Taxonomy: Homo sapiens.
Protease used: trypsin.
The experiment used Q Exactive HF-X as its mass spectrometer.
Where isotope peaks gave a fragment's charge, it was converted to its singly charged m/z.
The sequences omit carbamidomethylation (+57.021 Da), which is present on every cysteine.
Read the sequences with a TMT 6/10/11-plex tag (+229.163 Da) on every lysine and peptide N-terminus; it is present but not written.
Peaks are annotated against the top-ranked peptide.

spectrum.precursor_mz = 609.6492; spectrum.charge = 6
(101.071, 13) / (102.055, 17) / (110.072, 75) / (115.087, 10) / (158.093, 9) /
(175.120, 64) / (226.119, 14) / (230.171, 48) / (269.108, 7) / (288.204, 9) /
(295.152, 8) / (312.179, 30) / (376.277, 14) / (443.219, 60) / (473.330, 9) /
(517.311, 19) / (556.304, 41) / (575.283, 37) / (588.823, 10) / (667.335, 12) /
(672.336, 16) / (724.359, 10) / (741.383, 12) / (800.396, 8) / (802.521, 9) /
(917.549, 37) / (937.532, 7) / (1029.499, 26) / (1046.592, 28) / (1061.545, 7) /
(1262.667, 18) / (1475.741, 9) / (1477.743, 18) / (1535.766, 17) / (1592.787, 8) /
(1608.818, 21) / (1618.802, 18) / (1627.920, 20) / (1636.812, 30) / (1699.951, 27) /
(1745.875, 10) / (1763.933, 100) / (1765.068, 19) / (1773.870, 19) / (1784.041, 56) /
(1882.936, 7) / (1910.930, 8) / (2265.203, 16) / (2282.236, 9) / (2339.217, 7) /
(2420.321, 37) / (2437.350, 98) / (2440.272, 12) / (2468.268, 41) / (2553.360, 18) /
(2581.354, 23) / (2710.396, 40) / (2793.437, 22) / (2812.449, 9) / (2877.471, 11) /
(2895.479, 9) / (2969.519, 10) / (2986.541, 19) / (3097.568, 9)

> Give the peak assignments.
175.120 -> y1, 312.179 -> y2, 443.219 -> y3, 556.304 -> y4, 741.383 -> y6, 802.521 -> b3, 917.549 -> b4, 1046.592 -> b5, 1262.667 -> b7, 1535.766 -> b10, 1636.812 -> b11, 1773.870 -> b12, 1910.930 -> b13, 2339.217 -> b15, 2468.268 -> b16, 2581.354 -> b17, 2710.396 -> b18, 2969.519 -> b21, 3097.568 -> b22, 158.093 -> y1-NH3, 295.152 -> y2-NH3, 667.335 -> y5-NH3, 724.359 -> y6-NH3, 1618.802 -> b11-H2O, 2793.437 -> b19-H2O, 2895.479 -> b20-NH3, 1608.818 -> a11, 1745.875 -> a12, 1882.936 -> a13, 2440.272 -> a16, 2553.360 -> a17, 269.108 -> int. MH, 101.071 -> Q immonium, 102.055 -> E immonium, 110.072 -> H immonium, 230.171 -> whole tag

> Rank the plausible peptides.
SQKDEESSEGTHHAKEIETTGQIMHR (0.99)

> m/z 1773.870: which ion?
m/z: 1773.870 | Ion: b12 | Description: the first 12 residues (SQKDEESSEGTH), charge 1+